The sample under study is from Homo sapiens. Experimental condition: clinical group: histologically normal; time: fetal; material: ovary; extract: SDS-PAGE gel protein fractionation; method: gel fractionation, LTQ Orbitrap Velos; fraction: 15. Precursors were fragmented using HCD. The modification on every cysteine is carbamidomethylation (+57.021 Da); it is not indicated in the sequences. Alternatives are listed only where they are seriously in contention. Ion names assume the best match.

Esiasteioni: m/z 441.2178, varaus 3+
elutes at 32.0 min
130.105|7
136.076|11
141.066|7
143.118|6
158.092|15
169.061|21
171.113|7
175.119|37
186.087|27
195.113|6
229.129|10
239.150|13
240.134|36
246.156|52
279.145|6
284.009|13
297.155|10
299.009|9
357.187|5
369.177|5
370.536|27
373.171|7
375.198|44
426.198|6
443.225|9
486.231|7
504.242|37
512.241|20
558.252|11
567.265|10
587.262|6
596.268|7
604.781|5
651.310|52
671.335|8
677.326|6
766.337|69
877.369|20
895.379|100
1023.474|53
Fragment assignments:
175.12	y1 +R
246.16	y2 +A
375.20	y3 +E
504.24	y4 +E
651.31	y5 +F
766.34	y6 +D
895.38	y7 +E
1023.47	y8 +K
512.24	y8 2+
604.78	y10 2+ +GQ
171.11	b2 +IG
671.34	b6
158.09	y1-NH3
229.13	y2-NH3
357.19	y3-H2O
486.23	y4-H2O
877.37	y7-H2O
567.27	y9-H2O 2+
596.27	y10-NH3 2+
143.12	a2
186.09	int GQ
373.17	int KED
443.23	int GQKE
Candidate: IGQKEDFEEAR
Certainty: firm, 99%
Calculated monoisotopic mass: 1320.6310 Da
Mass error: +0.4 ppm
Species: Homo sapiens
Residues the ladder does not order: none